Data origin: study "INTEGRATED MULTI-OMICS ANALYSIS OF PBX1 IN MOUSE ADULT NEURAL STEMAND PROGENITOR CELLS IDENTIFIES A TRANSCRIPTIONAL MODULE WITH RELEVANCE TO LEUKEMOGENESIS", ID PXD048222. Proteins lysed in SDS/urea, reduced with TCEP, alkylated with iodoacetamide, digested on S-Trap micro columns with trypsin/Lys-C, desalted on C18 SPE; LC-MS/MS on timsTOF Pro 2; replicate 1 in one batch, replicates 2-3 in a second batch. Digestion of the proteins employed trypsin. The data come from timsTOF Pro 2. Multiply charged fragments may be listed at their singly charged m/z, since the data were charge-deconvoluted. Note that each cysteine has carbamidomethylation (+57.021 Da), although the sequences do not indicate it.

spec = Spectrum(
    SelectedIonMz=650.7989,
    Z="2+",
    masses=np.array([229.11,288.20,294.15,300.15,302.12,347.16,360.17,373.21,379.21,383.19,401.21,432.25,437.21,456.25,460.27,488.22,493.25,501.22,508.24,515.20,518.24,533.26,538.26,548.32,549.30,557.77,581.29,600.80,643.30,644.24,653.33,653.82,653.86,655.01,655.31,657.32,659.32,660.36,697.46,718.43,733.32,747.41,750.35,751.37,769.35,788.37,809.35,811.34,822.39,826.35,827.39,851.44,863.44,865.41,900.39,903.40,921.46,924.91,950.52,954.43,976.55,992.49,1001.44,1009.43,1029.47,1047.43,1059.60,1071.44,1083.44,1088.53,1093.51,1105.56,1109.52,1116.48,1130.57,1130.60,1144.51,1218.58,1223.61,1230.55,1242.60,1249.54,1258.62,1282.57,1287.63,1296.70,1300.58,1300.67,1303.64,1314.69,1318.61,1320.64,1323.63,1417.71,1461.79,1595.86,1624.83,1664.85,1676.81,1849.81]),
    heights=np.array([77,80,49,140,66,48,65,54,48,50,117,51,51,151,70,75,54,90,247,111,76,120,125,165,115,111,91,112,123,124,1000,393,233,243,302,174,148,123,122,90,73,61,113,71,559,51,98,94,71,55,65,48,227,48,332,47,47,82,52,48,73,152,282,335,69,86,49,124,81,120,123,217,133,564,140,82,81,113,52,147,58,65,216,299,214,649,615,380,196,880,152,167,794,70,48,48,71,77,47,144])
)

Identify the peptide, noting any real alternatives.
- ALDTMNFDVM(ox)K, probability 99%

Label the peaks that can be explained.
1300.58 precursor+
1116.48 y9+
769.35 y6+
900.39 y7+
655.31 y5+
1001.44 y8+
508.24 y4+
300.15 b3+
401.21 b4+
501.22 y8++
373.21 a4+
383.19 b4-H2O+
294.15 y2+

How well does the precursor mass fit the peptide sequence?
Taking 650.7992 as the calculated m/z, the error equals -0.5 ppm.

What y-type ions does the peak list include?
y2, y4, y5, y6, y7, y8 and y9.

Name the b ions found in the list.
b3 and b4.

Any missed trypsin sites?
It has none.